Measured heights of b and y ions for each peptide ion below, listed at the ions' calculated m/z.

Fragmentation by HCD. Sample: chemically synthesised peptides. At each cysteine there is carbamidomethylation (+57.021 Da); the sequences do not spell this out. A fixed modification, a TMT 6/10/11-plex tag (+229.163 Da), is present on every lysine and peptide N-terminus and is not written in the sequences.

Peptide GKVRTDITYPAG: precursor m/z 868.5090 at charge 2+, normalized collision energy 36
    558.351	999 (b6²⁺)
    244.129	599 (y3)
    746.948	460 (b9²⁺)
    665.416	350 (b8²⁺)
    795.474	160 (b10²⁺)
    830.993	120 (b11²⁺)
    614.893	110 (b7²⁺)
    407.193	90 (y4)
    1115.694	80 (b6)
    1492.889	80 (b9)
    1329.825	40 (b8)
    644.450	30 (b2)
    743.518	30 (b3)
    993.500	20 (y9)
    1092.568	20 (y10)
    1228.778	20 (b7)
    147.076	10 (y2)

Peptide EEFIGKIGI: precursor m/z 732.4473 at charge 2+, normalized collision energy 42
    488.255	999 (b2)
    635.324	929 (b3)
    359.213	609 (b1)
    716.487	519 (y5)
    581.847	490 (b6²⁺)
    748.408	400 (b4)
    805.429	280 (b5)
    829.571	160 (y6)
    415.289	150 (y6²⁺)
    659.465	140 (y4)
    638.389	120 (b7²⁺)
    976.639	120 (y7)
    1105.682	80 (y8)
    666.900	60 (b8²⁺)
    302.207	20 (y3)

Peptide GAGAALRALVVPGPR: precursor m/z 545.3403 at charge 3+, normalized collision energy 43
    555.353	999 (b10²⁺)
    557.324	979 (b5)
    426.246	839 (y4)
    175.119	659 (y1)
    486.287	569 (b4)
    604.887	569 (b11²⁺)
    808.504	470 (y8)
    505.819	390 (b9²⁺)
    525.314	370 (y5)
    413.758	270 (b7²⁺)
    737.467	260 (y7)
    681.925	240 (b13²⁺)
    670.409	190 (b6)
    415.250	170 (b3)
    449.277	160 (b8²⁺)
    358.229	130 (b2)
    272.172	100 (y2)
    287.192	100 (b1)
    329.193	80 (y3)
    610.385	60 (y12²⁺)
    653.414	60 (b12²⁺)
    674.415	60 (y14²⁺)
    574.867	50 (y11²⁺)
    1010.631	50 (b9)
    213.627	40 (y4²⁺)

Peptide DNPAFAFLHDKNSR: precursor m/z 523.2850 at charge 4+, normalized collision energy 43
    459.240	999 (b2)
    367.230	210 (y4²⁺)
    627.330	170 (b4)
    493.272	150 (y6²⁺)
    345.197	130 (b1)
    623.349	90 (y8²⁺)
    175.119	80 (y1)
    424.743	80 (y5²⁺)
    549.815	80 (y7²⁺)
    658.867	80 (y9²⁺)
    732.401	60 (y10²⁺)
    556.293	40 (b3)
    774.398	40 (b5)
    329.184	30 (y6³⁺)
    262.151	20 (y2)
    845.435	20 (b6)
    848.479	20 (y5)
    985.538	20 (y6)
    376.194	10 (y3)

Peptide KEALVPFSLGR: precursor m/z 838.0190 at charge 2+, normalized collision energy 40
    900.592	999 (b4)
    500.334	949 (b5²⁺)
    999.660	779 (b5)
    676.378	679 (y6)
    787.508	599 (b3)
    959.567	529 (y9)
    175.119	509 (y1)
    716.471	440 (b2)
    1088.610	350 (y10)
    587.428	340 (b1)
    1500.919	280 (b10)
    775.446	200 (y7)
    622.394	150 (b7²⁺)
    432.257	140 (y4)
    888.530	140 (y8)
    232.140	130 (y2)
    345.224	110 (y3)
    548.860	110 (b6²⁺)
    665.910	110 (b8²⁺)
    750.963	50 (b10²⁺)
    1243.781	50 (b7)
    579.325	40 (y5)
    1330.813	30 (b8)
    722.452	10 (b9²⁺)

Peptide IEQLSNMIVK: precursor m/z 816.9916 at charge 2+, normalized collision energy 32
    376.276	999 (y1)
    475.344	714 (y2)
    600.355	714 (b3)
    920.544	714 (y6)
    343.254	571 (b1)
    472.297	571 (b2)
    713.440	571 (b4)
    1045.555	571 (b7)
    1158.639	571 (b8)
    1257.707	571 (b9)
    1290.729	571 (y9)
    588.428	428 (y3)
    914.514	428 (b6)
    719.469	285 (y4)
    800.472	285 (b5)
    833.512	285 (y5)
    1033.628	285 (y7)
    1161.686	285 (y8)

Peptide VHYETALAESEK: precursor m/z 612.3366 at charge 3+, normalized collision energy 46
    466.298	999 (b2)
    329.239	350 (b1)
    379.705	290 (b4²⁺)
    376.276	270 (y1)
    592.350	190 (y3)
    233.652	170 (b2²⁺)
    315.184	160 (b3²⁺)
    430.229	140 (b5²⁺)
    629.361	110 (b3)
    758.403	110 (b4)
    721.393	100 (y4)
    505.318	90 (y2)
    792.430	90 (y5)
    859.451	50 (b5)
    465.748	30 (b6²⁺)
    930.488	20 (b6)
    905.514	10 (y6)